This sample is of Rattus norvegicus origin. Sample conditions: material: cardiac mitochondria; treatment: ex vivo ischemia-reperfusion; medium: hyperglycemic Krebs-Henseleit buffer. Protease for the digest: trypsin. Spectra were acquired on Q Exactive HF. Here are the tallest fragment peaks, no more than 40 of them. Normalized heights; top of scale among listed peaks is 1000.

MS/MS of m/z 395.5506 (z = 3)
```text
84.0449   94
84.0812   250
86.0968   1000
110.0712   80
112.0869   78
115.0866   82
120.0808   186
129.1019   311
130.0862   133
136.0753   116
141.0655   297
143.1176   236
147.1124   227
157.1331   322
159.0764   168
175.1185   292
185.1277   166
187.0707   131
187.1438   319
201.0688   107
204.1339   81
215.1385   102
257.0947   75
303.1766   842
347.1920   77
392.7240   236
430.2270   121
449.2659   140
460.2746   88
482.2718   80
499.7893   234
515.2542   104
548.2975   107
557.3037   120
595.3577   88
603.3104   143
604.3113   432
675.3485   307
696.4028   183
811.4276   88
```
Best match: ADTLLRPDQR 99%
Modified residues: none
Calculated monoisotopic mass: 1183.6309 Da
Intensity explained: 49%
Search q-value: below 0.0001
Observed mass: 1183.630 Da
Stretches of unproven order: L5-R6, P7-D8
Marked peaks: y1 (175.1185) | y2 (303.1766) | y4 (515.2542) | y6²⁺ (392.7240) | y7²⁺ (449.2659) | y8²⁺ (499.7893) | y9²⁺ (557.3037) | b2 (187.0707) | y9-H2O²⁺ (548.2975) | a2 (159.0764) | int TL-CO (187.1438) | int TL (215.1385) | int LRPD (482.2718) | Imm-Q-NH3 (84.0449) | Imm-L/I (86.0968) | Imm-R-NH3 (112.0869)